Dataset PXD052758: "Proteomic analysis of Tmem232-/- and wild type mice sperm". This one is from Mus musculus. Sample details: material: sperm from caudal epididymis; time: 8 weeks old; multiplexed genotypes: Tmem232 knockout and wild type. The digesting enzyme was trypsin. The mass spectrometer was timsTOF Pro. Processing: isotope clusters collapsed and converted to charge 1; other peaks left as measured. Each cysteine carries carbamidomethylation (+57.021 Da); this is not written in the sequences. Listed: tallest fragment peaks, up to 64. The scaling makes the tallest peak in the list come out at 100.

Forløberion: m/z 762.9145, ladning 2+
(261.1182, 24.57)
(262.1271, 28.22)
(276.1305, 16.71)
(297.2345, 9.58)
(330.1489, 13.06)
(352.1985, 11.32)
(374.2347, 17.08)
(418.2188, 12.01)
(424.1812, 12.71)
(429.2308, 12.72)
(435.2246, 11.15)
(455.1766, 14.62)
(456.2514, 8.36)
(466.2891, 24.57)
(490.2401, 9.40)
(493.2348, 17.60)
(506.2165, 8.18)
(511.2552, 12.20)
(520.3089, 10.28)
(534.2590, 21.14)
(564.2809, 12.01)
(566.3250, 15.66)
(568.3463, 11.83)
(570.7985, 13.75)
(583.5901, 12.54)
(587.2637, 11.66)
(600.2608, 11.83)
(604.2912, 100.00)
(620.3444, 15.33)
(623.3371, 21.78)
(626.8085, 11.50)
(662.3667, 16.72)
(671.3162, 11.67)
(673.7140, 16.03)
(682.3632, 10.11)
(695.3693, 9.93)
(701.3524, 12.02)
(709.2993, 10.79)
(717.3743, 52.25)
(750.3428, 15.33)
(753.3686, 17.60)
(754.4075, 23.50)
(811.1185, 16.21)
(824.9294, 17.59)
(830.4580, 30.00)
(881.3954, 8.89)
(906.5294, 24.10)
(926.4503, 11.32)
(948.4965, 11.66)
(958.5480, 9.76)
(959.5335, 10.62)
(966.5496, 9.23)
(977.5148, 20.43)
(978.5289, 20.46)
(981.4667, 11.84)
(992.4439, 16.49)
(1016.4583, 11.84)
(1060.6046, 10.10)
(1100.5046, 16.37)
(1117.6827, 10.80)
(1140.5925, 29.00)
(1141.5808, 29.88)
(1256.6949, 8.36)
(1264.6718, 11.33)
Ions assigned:
604.29 y5
717.37 y6
830.46 y7
1140.59 y9
570.80 y9++
695.37 b6
587.26 y5-NH3
754.41 precursor-NH3++
Best match: ASLLYFILNDLN(+0.98)K
Chance of being right: 0.50
Next best: ASLLYFILN(+0.98)DLNK, 0.25; none of these, 0.25
The peaks do not settle the modification site.